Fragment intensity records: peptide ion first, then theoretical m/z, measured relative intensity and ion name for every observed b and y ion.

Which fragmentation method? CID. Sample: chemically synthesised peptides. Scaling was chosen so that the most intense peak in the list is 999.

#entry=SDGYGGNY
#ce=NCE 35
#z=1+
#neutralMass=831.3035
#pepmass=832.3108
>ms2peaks
260.088 25 <b3>
296.124 62 <y2>
353.146 37 <y3>
410.167 284 <y4>
423.151 123 <b4>
480.173 148 <b5>
537.194 210 <b6>
573.230 296 <y5>
630.252 679 <y6>
651.237 999 <b7>
745.279 25 <y7>

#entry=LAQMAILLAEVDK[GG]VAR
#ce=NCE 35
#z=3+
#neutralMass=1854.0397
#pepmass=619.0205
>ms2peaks
175.119 10 <y1>
185.128 50 <b2>
246.156 80 <y2>
294.185 30 <y4^2+>
313.187 140 <b3>
345.224 80 <y3>
351.698 30 <y5^2+>
401.233 80 <y6^2+>
444.228 70 <b4>
465.754 70 <y7^2+>
501.272 210 <y8^2+>
515.265 110 <b5>
557.814 999 <y9^2+>
587.362 90 <y4>
628.349 60 <b6>
670.898 260 <y11^2+>
702.389 180 <y5>
706.417 739 <y12^2+>
741.433 110 <b7>
755.919 40 <b13^2+>
771.937 689 <y13^2+>
801.458 110 <y6>
805.453 20 <b14^2+>
835.967 939 <y14^2+>
854.517 80 <b8>
871.485 230 <y15^2+>
925.554 40 <b9>
930.500 90 <y7>
1001.537 110 <y8>
1054.597 40 <b10>
1114.621 30 <y9>
1227.706 10 <y10>

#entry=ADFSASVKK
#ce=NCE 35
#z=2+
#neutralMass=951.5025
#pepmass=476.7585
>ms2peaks
147.113 40 <y1>
187.071 60 <b2>
275.208 30 <y2>
310.192 20 <y6^2+>
334.140 40 <b3>
374.276 90 <y3>
383.727 999 <y7^2+>
403.706 10 <b8^2+>
421.172 30 <b4>
441.240 160 <y8^2+>
461.308 120 <y4>
492.209 20 <b5>
532.345 200 <y5>
579.241 20 <b6>
619.377 310 <y6>
678.309 30 <b7>
766.446 220 <y7>
806.404 20 <b8>
881.473 10 <y8>

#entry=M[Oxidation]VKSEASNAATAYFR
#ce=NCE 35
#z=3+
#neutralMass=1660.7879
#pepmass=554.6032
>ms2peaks
175.119 50 <y1>
247.111 30 <b2>
322.187 90 <y2>
329.171 70 <y5^2+>
331.663 30 <b6^2+>
364.690 20 <y6^2+>
375.206 50 <b3>
400.208 50 <y7^2+>
432.200 310 <b8^2+>
457.230 90 <y8^2+>
462.238 10 <b4>
467.719 999 <b9^2+>
485.251 450 <y3>
500.746 80 <y9^2+>
503.237 659 <b10^2+>
536.265 390 <y10^2+>
589.280 200 <b12^2+>
591.281 40 <b5>
644.302 30 <y12^2+>
657.336 709 <y5>
662.318 160 <b6>
670.811 90 <b13^2+>
708.349 70 <y13^2+>
728.373 450 <y6>
744.345 80 <b14^2+>
749.350 150 <b7>
757.884 30 <y14^2+>
799.410 70 <y7>
863.393 190 <b8>
913.453 20 <y8>
934.430 80 <b9>
1005.467 30 <b10>

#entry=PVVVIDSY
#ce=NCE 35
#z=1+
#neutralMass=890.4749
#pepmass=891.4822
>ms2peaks
269.113 10 <y2>
296.197 460 <b3>
384.140 40 <y3>
395.265 529 <b4>
497.224 30 <y4>
508.349 579 <b5>
596.293 220 <y5>
623.376 999 <b6>
695.361 10 <y6>
710.408 539 <b7>

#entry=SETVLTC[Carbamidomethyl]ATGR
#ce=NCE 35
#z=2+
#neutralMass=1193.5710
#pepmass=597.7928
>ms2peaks
175.119 20 <y1>
217.082 90 <b2>
232.140 220 <y2>
318.130 120 <b3>
333.188 180 <y3>
389.697 260 <y7^2+>
404.225 180 <y4>
417.198 240 <b4>
489.755 210 <y9^2+>
530.282 340 <b5>
554.277 50 <y10^2+>
564.256 440 <y5>
631.330 200 <b6>
665.304 999 <y6>
778.388 999 <y7>
791.360 90 <b7>
862.398 120 <b8>
877.456 180 <y8>
963.445 240 <b9>
978.504 260 <y9>
1020.467 40 <b10>

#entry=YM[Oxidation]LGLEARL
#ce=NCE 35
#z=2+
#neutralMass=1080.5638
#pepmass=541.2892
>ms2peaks
288.203 40 <y2>
311.106 370 <b2>
359.240 160 <y3>
424.190 220 <b3>
459.758 50 <y8^2+>
475.742 240 <b8^2+>
481.212 40 <b4>
488.283 200 <y4>
594.296 70 <b5>
601.367 90 <y5>
658.388 500 <y6>
723.338 50 <b6>
771.472 999 <y7>
794.375 20 <b7>
918.508 20 <y8>

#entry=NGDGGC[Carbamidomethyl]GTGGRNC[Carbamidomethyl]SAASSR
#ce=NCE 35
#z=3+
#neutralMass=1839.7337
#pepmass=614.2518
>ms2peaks
287.099 70 <b3>
344.120 40 <b4>
349.183 60 <y3>
369.664 30 <y7^2+>
420.220 120 <y4>
426.685 10 <y8^2+>
491.257 130 <y5>
495.196 20 <b11^2+>
504.736 50 <y9^2+>
533.246 140 <y10^2+>
561.172 60 <b6>
561.757 410 <y11^2+>
578.289 230 <y6>
632.233 80 <b13^2+>
640.792 569 <y13^2+>
675.749 30 <b14^2+>
711.268 10 <b15^2+>
719.241 40 <b8>
720.807 160 <y14^2+>
738.320 70 <y7>
746.786 20 <b16^2+>
749.318 230 <y15^2+>
777.828 999 <y16^2+>
833.818 10 <b18^2+>
835.342 440 <y17^2+>
852.363 30 <y8>
863.853 80 <y18^2+>